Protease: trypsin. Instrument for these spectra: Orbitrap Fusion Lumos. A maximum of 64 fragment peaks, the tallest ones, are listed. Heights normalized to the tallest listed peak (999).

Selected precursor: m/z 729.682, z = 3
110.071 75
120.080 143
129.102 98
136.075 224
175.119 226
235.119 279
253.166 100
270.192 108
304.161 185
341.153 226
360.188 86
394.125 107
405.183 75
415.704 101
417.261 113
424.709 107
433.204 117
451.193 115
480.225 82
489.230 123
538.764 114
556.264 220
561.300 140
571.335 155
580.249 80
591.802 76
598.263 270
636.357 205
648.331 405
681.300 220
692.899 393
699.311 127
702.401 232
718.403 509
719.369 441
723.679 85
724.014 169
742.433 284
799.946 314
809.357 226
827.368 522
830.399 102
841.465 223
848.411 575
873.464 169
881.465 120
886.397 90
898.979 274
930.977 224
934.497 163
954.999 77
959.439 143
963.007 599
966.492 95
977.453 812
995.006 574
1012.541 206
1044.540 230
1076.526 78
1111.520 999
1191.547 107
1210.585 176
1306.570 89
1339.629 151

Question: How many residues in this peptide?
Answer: Its length is 18 residues.

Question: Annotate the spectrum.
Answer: 175.119 -> y1; 304.161 -> y2; 433.204 -> y3; 561.300 -> y4; 648.331 -> y5; 719.369 -> y6; 360.188 -> y6^2; 848.411 -> y7; 424.709 -> y7^2; 977.453 -> y8; 489.230 -> y8^2; 1076.526 -> y9; 538.764 -> y9^2; 1191.547 -> y10; 1306.570 -> y11; 270.192 -> b2; 417.261 -> b3; 571.335 -> b5; 718.403 -> b6; 881.465 -> b7; 1111.520 -> b9; 556.264 -> b9^2; 1210.585 -> b10; 1339.629 -> b11; 830.399 -> y7-H2O; 415.704 -> y7-H2O^2; 480.225 -> y8-H2O^2; 253.166 -> b2-NH3; 723.679 -> precursor-H2O^3; 724.014 -> precursor-NH3^3; 394.125 -> internal YDD; 120.080 -> immonium F; 136.075 -> immonium Y

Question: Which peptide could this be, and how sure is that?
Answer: IRFPGFYDDVEEASKEER, 0.99
Likely co-fragmented peptide: HPSEFTQVGADM[Oxidation]DVIVLEIDKENRR (4+, m/z 729.36): 235.119 -> b2; 451.193 -> b4; 598.263 -> b5; 699.311 -> b6; 702.401 -> y5; 827.368 -> b7